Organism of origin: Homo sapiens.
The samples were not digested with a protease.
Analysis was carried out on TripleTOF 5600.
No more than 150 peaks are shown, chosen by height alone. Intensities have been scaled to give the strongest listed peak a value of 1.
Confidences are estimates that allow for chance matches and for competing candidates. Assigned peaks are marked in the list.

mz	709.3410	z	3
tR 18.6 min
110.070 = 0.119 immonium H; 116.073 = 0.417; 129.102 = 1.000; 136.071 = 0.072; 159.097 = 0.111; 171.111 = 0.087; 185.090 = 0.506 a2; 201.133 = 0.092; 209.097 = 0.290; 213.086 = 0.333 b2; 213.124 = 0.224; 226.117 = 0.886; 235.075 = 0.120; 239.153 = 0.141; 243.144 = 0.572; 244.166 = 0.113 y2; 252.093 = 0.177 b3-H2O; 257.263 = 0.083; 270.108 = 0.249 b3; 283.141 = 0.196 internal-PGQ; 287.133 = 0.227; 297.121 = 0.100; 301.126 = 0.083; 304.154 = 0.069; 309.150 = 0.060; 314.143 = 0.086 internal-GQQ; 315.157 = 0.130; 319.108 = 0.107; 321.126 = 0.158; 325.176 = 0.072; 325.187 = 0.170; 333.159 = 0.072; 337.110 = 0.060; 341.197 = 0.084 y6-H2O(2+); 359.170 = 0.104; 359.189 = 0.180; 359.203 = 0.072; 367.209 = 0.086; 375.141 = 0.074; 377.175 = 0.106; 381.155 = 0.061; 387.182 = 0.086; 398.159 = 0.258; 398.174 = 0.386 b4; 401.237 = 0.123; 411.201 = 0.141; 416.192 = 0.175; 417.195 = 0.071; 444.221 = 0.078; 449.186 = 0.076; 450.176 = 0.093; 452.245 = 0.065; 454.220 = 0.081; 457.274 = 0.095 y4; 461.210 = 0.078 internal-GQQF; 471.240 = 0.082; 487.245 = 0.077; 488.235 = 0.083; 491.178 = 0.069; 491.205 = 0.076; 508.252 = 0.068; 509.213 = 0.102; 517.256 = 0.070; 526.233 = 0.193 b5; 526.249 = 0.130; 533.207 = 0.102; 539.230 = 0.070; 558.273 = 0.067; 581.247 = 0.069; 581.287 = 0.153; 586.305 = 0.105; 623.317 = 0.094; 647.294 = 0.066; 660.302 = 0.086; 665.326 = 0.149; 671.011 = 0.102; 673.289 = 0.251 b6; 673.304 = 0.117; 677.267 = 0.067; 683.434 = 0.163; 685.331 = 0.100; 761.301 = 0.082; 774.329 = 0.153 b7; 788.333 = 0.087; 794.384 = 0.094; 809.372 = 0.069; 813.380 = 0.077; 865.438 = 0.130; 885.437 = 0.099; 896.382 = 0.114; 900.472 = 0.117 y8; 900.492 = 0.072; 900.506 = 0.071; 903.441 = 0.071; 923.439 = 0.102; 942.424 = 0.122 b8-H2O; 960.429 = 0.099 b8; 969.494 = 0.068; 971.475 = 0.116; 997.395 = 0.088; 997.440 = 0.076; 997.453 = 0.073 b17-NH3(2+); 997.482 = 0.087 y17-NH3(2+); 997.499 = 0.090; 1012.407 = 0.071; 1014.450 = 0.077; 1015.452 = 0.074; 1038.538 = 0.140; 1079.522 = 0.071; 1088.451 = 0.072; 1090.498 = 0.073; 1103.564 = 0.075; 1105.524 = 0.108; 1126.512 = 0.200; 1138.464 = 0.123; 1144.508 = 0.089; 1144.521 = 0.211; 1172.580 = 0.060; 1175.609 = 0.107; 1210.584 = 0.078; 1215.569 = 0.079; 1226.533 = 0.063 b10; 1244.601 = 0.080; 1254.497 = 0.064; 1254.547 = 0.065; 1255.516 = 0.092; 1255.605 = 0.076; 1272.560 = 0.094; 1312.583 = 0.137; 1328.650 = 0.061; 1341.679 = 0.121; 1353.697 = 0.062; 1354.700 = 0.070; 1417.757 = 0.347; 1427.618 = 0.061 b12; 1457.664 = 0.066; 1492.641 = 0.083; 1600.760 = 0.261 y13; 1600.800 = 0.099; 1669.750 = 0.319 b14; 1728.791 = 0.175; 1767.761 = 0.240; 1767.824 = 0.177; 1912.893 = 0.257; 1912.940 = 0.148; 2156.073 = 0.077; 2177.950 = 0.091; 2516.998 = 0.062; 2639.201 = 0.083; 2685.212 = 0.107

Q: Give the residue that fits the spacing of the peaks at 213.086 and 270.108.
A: It works out to 57.022, which fits glycine (G) (residue mass 57.021).

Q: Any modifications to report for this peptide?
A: No modifications to list.

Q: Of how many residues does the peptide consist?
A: Residues: 18.

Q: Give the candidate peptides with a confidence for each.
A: DPGQQFTWEHSNLEVNKP 0.99

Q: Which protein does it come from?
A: Receptor-type tyrosine-protein phosphatase S (PTPRS, Q13332), residues 1401 to 1418 (shared; other genes: 1).

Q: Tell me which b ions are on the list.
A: b2, b3, b4, b5, b6, b7, b8, b10, b12 and b14.

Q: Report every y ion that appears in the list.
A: y2, y4, y8 and y13.